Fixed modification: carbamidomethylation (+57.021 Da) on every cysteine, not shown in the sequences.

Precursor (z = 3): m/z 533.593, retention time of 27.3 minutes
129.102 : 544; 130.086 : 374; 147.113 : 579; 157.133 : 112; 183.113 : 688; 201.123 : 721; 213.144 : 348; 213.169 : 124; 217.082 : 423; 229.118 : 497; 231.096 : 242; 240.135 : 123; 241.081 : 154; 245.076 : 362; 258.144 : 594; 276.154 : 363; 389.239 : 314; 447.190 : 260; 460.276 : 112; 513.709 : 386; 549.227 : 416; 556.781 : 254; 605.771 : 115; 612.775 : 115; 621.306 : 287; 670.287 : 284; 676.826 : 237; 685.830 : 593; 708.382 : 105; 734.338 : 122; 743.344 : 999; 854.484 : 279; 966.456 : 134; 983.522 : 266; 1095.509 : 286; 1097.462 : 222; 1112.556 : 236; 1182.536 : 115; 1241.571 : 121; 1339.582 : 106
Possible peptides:
1. LDEEEETRHALEK	0.99
Calculated monoisotopic mass: 1597.7584 Da | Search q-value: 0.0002 | Observed mass: 1597.757 Da
What each peak is: y1 (147.113) | y2 (276.154) | y3 (389.239) | y4 (460.276) | y7 (854.484) | y8 (983.522) | y9 (1112.556) | y9(2+) (556.781) | y10(2+) (621.306) | y11(2+) (685.830) | y12(2+) (743.344) | b2 (229.118) | b10(2+) (605.771) | y1-H2O (129.102) | y1-NH3 (130.086) | y2-H2O (258.144) | y11-H2O(2+) (676.826) | y12-H2O(2+) (734.338) | a2 (201.123) | internal-DE-CO (217.082) | internal-ET (231.096) | internal-DE (245.076)

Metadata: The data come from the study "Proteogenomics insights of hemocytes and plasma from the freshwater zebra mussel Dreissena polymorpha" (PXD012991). The sample under study is from Dreissena polymorpha. Peptides were generated by digestion with trypsin. The instrument in this experiment was Q Exactive.